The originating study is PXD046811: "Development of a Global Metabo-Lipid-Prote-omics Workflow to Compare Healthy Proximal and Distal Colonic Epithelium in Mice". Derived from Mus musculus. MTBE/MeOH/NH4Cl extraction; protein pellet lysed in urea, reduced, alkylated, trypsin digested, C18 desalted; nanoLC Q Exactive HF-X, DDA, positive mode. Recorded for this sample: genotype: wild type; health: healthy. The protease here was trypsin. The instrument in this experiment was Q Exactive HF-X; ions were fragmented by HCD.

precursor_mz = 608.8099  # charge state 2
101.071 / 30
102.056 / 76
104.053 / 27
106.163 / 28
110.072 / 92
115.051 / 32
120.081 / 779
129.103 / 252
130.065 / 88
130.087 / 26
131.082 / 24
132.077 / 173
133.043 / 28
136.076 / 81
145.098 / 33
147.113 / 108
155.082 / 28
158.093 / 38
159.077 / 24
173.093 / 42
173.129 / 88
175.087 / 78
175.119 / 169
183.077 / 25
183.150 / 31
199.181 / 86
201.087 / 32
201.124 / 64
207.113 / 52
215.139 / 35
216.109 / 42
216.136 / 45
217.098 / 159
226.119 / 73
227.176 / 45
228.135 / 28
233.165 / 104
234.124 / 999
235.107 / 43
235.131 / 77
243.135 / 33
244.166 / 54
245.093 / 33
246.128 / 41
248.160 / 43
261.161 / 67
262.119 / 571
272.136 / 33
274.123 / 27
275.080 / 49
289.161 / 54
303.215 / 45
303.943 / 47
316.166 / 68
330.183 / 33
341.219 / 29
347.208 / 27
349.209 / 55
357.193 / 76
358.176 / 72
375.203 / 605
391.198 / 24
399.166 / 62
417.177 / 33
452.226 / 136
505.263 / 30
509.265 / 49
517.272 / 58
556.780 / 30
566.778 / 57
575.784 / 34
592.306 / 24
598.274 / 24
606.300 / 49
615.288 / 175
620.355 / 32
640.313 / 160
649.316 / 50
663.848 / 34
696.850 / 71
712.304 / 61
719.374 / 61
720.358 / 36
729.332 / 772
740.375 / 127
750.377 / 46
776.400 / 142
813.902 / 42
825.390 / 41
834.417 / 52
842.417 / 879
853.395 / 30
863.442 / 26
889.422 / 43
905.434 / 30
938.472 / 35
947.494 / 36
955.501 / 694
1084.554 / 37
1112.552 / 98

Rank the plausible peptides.
NFLINYYNR 99%

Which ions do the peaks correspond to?
imm(F) at 120.081, imm(Y) at 136.076, y1-NH3 at 158.093, y1 at 175.119, LI-CO internal at 199.181, LI internal at 227.176, IN internal at 228.135, FL-CO internal at 233.165, a2 at 234.124, b2-NH3 at 245.093, FL internal at 261.161, b2 at 262.119, y2-NH3 at 272.136, y2 at 289.161, LIN internal at 341.219, a3 at 347.208, b3-H2O at 357.193, b3-NH3 at 358.176, b3 at 375.203, INY internal at 391.198, y3 at 452.226, y4 at 615.288, y5-NH3 at 712.304, y5 at 729.332, y6-NH3 at 825.390, y6 at 842.417, y7-NH3 at 938.472, y7 at 955.501

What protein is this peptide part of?
Sorting nexin-5 (Snx5, Q9D8U8), residues 214 to 222.

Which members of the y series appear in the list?
y1, y2, y3, y4, y5, y6 and y7.

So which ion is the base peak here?
m/z: 234.124 | Ion: a2 | Description: the first 2 residues (NF), charge 1+, minus CO